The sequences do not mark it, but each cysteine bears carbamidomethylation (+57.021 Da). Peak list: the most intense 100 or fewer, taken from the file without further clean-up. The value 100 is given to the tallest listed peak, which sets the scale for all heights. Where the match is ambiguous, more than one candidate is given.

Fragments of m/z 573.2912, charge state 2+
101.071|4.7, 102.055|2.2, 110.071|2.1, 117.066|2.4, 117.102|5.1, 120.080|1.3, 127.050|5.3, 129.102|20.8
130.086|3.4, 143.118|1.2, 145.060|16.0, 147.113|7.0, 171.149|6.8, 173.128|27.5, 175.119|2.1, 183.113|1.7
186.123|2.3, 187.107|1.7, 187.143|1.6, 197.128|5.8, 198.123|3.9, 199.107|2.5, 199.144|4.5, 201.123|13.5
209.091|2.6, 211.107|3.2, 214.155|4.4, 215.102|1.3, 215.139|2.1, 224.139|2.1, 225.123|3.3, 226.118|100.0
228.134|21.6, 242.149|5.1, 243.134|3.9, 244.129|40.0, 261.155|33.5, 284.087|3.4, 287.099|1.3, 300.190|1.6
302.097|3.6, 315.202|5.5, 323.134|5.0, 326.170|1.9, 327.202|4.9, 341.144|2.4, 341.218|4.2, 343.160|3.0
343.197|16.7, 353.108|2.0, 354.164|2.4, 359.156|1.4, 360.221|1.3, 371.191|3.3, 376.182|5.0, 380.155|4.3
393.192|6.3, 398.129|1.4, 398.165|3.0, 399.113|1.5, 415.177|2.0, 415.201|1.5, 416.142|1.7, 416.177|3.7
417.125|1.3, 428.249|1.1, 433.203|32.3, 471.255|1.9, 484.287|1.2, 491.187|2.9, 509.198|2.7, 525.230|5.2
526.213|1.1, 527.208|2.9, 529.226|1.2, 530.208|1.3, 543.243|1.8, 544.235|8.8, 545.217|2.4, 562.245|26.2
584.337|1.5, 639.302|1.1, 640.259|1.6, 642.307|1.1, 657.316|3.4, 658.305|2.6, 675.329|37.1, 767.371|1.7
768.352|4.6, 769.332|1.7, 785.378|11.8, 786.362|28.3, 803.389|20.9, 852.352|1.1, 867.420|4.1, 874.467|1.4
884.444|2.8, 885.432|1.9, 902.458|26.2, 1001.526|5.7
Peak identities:
* 101.071 = Q immonium
* 102.055 = E immonium
* 117.066 = a1
* 129.102 = y1-H2O
* 130.086 = y1-NH3
* 145.060 = b1
* 147.113 = y1
* 171.149 = internal-VV-CO
* 199.144 = internal-VV
* 214.155 = internal-QL-CO
* 215.139 = internal-LE-CO
* 225.123 = internal-LE-H2O
* 226.118 = b2-H2O
* 228.134 = internal-VQ
* 242.149 = internal-QL
* 243.134 = internal-LE
* 244.129 = b2
* 261.155 = y2
* 284.087 = internal-EGD-H2O
* 287.099 = internal-GDN
* 302.097 = internal-EGD
* 315.202 = a3
* 327.202 = internal-VVQ
* 341.218 = internal-VQL
* 343.197 = b3
* 359.156 = y3-NH3
* 371.191 = internal-QLE
* 376.182 = y3
* 393.192 = y7-H2O²⁺
* 416.142 = internal-EGDN
* 416.177 = y4-NH3
* 433.203 = y4
* 471.255 = b4
* 544.235 = y5-H2O
* 545.217 = y5-NH3
* 562.245 = y5
* 584.337 = b5
* 657.316 = y6-H2O
* 658.305 = y6-NH3
* 675.329 = y6
* 785.378 = y7-H2O
* 786.362 = y7-NH3
* 803.389 = y7
* 867.420 = b8-H2O
* 884.444 = y8-H2O
* 885.432 = b8
* 902.458 = y8
* 1001.526 = y9
Suggested sequence: (+43.01)-TVVQLEGDNK 99%
Modified residues: carbamylation on the N-terminus
Formula: C47H80N14O19
Precursor error: -4.0 ppm
Matched intensity: 78%
Backbone bonds with an ion: 9 of 9
Source protein: Fatty acid-binding protein, liver (FABP1, P07148)
Residues: 81-90
Measured neutral mass: 1144.568 Da

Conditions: The sample material stems from Homo sapiens. Protease: trypsin. Peptides were fragmented with HCD.